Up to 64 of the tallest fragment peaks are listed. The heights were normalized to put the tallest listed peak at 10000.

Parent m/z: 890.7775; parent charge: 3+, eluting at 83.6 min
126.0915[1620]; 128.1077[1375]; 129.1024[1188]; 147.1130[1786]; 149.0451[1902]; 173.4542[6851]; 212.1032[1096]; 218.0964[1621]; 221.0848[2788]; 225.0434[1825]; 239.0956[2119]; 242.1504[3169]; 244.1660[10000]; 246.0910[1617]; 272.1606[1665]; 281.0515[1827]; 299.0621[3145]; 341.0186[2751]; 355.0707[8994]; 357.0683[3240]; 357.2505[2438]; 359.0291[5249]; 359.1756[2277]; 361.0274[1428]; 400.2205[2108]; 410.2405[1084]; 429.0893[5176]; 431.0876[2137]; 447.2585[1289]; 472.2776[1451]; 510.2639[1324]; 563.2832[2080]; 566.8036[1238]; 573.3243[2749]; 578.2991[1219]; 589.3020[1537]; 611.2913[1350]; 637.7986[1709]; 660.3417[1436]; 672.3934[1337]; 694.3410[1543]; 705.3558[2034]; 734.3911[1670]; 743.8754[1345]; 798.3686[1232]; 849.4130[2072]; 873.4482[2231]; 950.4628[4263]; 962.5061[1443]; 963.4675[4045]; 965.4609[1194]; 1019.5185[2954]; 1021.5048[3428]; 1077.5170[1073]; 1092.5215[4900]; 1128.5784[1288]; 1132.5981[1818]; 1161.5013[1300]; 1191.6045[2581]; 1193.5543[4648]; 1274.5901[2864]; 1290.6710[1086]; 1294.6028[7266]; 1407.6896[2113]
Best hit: SALQYAASVAGLMITTEC[Carbamidomethyl]MVTDLPK (0.99)
PTMs: carbamidomethylation on C18 | Molecular formula: C115H192N28O38S3 | Error: -0.3 ppm | Bond coverage: 16 of 24 | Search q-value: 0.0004 | Stretches of unproven order: S1-L3, S8-G11, T16-E17, C18-M19
Fragment ions: 129.1024 (y1-H2O), 147.1130 (y1), 242.1504 (AGL internal), 244.1660 (y2), 272.1606 (b3), 357.2505 (y3), 400.2205 (b4), 472.2776 (y4), 563.2832 (b5), 573.3243 (y5), 672.3934 (y6), 705.3558 (b7), 873.4482 (b9-H2O), 963.4675 (y8), 1019.5185 (b11), 1132.5981 (b12), 1193.5543 (y10), 1294.6028 (y11), 1407.6896 (y12)

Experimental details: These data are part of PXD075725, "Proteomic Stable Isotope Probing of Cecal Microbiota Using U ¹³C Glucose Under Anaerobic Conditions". Sample details: organism: mouse cecal microbiota; treatment: 100% U-13C glucose labelling; medium: deoxygenated M9 medium with 0.3 g/L sodium thioglycolate; setting: anaerobic incubation. Protease: trypsin. The peptide ions were fragmented by HCD; the mass spectrometer was Orbitrap Fusion Lumos.